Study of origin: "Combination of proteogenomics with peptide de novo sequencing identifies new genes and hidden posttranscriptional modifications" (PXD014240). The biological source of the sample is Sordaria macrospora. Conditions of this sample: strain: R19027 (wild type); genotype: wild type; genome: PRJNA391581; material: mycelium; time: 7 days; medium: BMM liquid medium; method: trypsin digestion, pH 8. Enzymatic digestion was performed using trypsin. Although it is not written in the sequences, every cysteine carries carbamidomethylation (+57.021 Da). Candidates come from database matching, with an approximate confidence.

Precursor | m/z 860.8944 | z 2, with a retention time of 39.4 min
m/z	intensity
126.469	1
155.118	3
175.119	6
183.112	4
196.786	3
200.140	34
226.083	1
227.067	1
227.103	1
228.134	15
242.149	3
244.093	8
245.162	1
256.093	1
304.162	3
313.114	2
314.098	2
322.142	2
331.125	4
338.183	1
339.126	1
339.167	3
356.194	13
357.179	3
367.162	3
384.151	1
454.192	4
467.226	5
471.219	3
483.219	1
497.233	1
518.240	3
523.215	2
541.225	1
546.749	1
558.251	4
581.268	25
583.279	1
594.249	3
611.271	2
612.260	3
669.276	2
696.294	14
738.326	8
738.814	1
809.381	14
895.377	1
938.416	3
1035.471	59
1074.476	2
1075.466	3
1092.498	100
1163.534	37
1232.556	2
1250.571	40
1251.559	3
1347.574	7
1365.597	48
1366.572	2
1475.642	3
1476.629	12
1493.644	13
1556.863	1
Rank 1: NLQDSAGPELDNYER - secure
Mods: none
Formula: C71H109N21O29
Theoretical neutral mass: 1719.7700 Da
Cleavages seen: 13 of 14
Protein: UDENN domain-containing protein (SMACR_09128, A0A8S8ZGG5)
Location: 237-251
Precursor neutral mass: 1719.774 Da
Interpreted peaks:
* 175.119 = y1 +R
* 304.162 = y2 +E
* 467.226 = y3 +Y
* 581.268 = y4 +N
* 696.294 = y5 +D
* 809.381 = y6 +L
* 938.416 = y7 +E
* 1035.471 = y8 +P
* 518.240 = y8^2
* 1092.498 = y9 +G
* 546.749 = y9^2
* 1163.534 = y10 +A
* 1250.571 = y11 +S
* 1365.597 = y12 +D
* 1493.644 = y13 +Q
* 228.134 = b2 +NL
* 356.194 = b3 +Q
* 471.219 = b4 +D
* 558.251 = b5 +S
* 1074.476 = y9-H2O
* 1075.466 = y9-NH3
* 1232.556 = y11-H2O
* 1347.574 = y12-H2O
* 1475.642 = y13-H2O
* 1476.629 = y13-NH3
* 738.326 = y13-H2O^2
* 738.814 = y13-NH3^2
* 338.183 = b3-H2O
* 339.167 = b3-NH3
* 454.192 = b4-NH3
* 541.225 = b5-NH3
* 611.271 = b6-H2O
* 612.260 = b6-NH3
* 669.276 = b7-NH3
* 895.377 = b9-NH3
* 200.140 = a2
* 227.103 = int PE
* 242.149 = int LQ
* 244.093 = int QD
* 313.114 = int QDS-H2O
* 331.125 = int QDS
* 357.179 = int LQD